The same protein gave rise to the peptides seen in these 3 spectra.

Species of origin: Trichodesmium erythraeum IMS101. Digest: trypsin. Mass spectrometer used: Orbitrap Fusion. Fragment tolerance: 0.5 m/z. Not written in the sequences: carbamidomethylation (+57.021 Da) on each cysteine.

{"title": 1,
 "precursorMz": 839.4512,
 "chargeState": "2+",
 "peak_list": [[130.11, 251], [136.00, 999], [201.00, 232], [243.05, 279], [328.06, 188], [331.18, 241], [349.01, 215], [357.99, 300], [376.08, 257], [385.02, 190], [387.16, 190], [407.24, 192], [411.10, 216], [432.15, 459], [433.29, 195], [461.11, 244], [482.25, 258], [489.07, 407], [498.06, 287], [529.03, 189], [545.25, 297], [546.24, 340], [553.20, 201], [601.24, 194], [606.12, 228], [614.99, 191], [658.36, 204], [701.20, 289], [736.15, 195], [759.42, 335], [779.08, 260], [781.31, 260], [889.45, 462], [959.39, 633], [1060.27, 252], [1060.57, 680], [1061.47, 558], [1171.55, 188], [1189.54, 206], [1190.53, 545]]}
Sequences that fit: {"[Gln->pyro-Glu]-QTYLETAETLLTALK": "99%"}
Fragment matches: 136.00 imm(Y), 1060.57 y10, 959.39 y9, 1061.47 y10 isotope, 432.15 y4, 489.07 b4, 759.42 y7, 357.99 b3-18, 545.25 y5, 701.20 b6-18, 243.05 y2-17, 376.08 b3, 130.11 y1-17, 461.11 a4, 331.18 y3, 1189.54 y11, 658.36 y6, 601.24 b5-17, 1171.55 y11-18

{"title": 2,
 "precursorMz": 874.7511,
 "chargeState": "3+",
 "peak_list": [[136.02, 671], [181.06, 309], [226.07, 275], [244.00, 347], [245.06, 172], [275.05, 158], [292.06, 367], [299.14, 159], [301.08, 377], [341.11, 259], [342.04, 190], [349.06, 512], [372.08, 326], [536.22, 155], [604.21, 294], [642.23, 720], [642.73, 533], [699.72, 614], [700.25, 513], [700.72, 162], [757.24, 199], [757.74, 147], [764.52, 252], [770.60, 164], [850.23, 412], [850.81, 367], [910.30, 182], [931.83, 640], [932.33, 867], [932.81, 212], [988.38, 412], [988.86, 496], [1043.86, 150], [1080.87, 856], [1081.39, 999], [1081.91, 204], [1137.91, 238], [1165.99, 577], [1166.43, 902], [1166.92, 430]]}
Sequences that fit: {"YQGLGQIYWDDSTFSTRPFNAR": "99%"}
Fragment matches: 1081.39 y18^2, 1166.43 y20^2, 642.23 y11^2, 136.02 imm(Y), 931.83 y15^2 or b16^2, 699.72 y12^2, 349.06 b3, 988.86 y16^2, 850.23 y14^2, 292.06 b2, 604.21 y5, 764.52 b13^2, 1137.91 y19^2, 757.24 y13^2, 275.05 b2-17, 1043.86 y17-18^2 or y17-17^2

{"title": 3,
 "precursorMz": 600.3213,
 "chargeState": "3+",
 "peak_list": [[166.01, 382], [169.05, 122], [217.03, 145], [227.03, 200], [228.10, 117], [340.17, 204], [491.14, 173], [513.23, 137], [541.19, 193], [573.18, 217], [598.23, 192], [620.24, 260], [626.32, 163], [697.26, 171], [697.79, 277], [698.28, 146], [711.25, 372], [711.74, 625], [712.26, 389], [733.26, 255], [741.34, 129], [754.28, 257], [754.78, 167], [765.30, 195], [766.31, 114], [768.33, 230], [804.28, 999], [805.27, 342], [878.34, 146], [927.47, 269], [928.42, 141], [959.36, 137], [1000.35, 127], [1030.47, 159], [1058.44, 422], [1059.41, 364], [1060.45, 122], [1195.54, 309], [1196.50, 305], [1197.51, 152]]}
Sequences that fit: {"LRNEGFELVHPEIVF": "99%"}
Fragment matches: 711.74 b12^2, 1058.44 b9, 166.01 y1, 1195.54 b10, 768.33 b13^2, 765.30 y13^2, 598.23 b10^2, 959.36 b8, 513.23 b4, 741.34 y6

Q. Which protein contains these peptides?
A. NAD-dependent epimerase/dehydratase (Tery_4900, Q10VA0).

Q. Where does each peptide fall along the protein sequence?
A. QTYLETAETLLTALK (81-95), YQGLGQIYWDDSTFSTRPFNAR (232-253), LRNEGFELVHPEIVF (259-273).

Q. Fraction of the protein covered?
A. 52 of 273 residues (19%).